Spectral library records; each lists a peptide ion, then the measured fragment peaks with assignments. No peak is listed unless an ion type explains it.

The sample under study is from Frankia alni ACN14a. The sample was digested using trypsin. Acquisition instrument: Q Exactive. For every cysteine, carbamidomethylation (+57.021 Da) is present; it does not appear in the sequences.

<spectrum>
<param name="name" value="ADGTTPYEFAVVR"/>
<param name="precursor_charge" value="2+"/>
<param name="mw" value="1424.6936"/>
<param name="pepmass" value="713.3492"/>
<moz>120.081 136.076 159.077 175.119 187.072 244.093 327.130 428.175 490.765 541.289 591.363 720.408 883.465 980.521 1081.568</moz>
<RelativeIntensity>7 12 7 23 11 8 8 12 13 5 13 12 10 100 16</RelativeIntensity>
<ann>"imm. F" "imm. Y" "a2" "y1" "b2" "b3" "b4-H2O" "b5-H2O" "y8^2+" "y9^2+" "y5" "y6" "y7" "y8" "y9"</ann>
</spectrum>
How sure: 0.90

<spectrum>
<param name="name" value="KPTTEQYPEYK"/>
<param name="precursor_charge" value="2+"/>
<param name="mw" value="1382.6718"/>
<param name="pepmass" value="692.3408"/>
<moz>101.107 129.102 130.086 136.075 147.113 199.108 209.127 226.155 227.103 292.163 310.175 390.164 429.195 536.273 628.296 683.831 699.333 720.319 827.388 848.406 1057.492 1074.511 1158.534 1237.564 1255.593</moz>
<RelativeIntensity>9 84 27 71 50 10 12 53 24 11 96 14 8 100 27 41 26 25 10 53 39 45 40 8 66</RelativeIntensity>
<ann>"a1" "y1-H2O" "y1-NH3" "imm. Y" "y1" "internal-PT" "b2-NH3" "b2" "internal-PE" "y2-H2O" "y2" "internal-YPE" "internal-PTTE" "y4" "y10^2+" "parent-NH3^2+" "y5" "internal-PTTEQY" "y6" "b7" "y8" "b9" "y9" "b10" "y10"</ann>
</spectrum>
How sure: 0.99